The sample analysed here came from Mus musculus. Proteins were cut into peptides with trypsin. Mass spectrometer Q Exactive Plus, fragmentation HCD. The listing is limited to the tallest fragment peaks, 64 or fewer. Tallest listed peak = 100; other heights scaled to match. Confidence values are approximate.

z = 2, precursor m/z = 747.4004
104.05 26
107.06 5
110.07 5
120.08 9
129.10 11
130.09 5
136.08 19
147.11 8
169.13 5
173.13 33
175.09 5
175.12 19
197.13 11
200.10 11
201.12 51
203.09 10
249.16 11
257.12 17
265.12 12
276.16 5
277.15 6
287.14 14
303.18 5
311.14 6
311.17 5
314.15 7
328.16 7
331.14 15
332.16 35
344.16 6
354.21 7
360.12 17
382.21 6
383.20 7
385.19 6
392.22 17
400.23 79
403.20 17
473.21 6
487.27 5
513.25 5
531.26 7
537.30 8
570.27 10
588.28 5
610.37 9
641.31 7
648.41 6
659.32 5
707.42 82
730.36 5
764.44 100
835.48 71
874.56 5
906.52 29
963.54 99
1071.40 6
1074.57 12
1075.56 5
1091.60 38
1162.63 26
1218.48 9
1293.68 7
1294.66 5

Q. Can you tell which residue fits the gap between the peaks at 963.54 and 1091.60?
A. The residue matching the gap of 128.06 is glutamine (Q), residue mass 128.06.

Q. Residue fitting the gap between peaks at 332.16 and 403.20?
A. Here the gap is 71.04, a match for alanine (A) with its residue mass of 71.04.

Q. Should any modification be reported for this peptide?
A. No modification to report.

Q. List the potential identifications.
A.
* SLMAQGAAGPPLPGAR | firm, 99%

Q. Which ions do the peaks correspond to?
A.
764.44: y8
963.54: y11
707.42: y7
400.23: y4
835.48: y9
201.12: b2
1091.60: y12
332.16: b3
173.13: a2
906.52: y10
104.05: imm M
1162.63: y13
175.12: y1
403.20: b4
257.12: int. AQG
331.14: int. MAQ
1074.57: y12-17
200.10: int. AQ
203.09: int. MA
570.27: b6-18
610.37: y6
1293.68: y14
383.20: y4-17
314.15: b3-18
641.31: b7-18
328.16: int. AQGA
531.26: b5
385.19: b4-18
175.09: int. MA-28
303.18: y3
513.25: b5-18
588.28: b6
659.32: b7
730.36: b8